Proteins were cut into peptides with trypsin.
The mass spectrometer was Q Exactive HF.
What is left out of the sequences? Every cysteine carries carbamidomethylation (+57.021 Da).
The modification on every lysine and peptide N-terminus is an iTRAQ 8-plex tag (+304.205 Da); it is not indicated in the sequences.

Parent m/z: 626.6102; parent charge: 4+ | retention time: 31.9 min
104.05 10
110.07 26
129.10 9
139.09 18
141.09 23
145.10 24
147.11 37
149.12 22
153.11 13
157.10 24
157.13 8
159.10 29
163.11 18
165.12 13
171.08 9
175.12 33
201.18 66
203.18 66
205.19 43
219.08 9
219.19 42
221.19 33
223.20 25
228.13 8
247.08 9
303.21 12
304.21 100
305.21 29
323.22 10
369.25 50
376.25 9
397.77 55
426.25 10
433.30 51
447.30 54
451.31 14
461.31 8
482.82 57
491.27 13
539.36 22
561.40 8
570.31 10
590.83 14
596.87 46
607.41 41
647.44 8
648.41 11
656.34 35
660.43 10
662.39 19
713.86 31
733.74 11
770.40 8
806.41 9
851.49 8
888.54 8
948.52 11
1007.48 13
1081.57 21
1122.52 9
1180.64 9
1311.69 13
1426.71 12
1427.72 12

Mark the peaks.
104.05 (M immonium), 129.10 (int GV-CO), 157.10 (int GV), 175.12 (y1), 219.08 (int N(+0.98)M-CO), 228.13 (int GVA), 247.08 (int N(+0.98)M), 304.21 (y2++), 369.25 (b1++), 397.77 (b2++), 426.25 (y4++), 447.30 (b3++), 482.82 (b4++), 539.36 (b5++), 590.83 (y7++), 596.87 (b6++), 607.41 (y2), 656.34 (y8++), 662.39 (b7++), 713.86 (y9++), 770.40 (y10++), 806.41 (int EEDK), 851.49 (y4), 1081.57 (y6), 1180.64 (y7), 1311.69 (y8), 1426.71 (y9), 1427.72 (y9 13C)

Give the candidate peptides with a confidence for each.
KGVAIN(+0.98)MVTEEDKR
Chance of being right: 0.99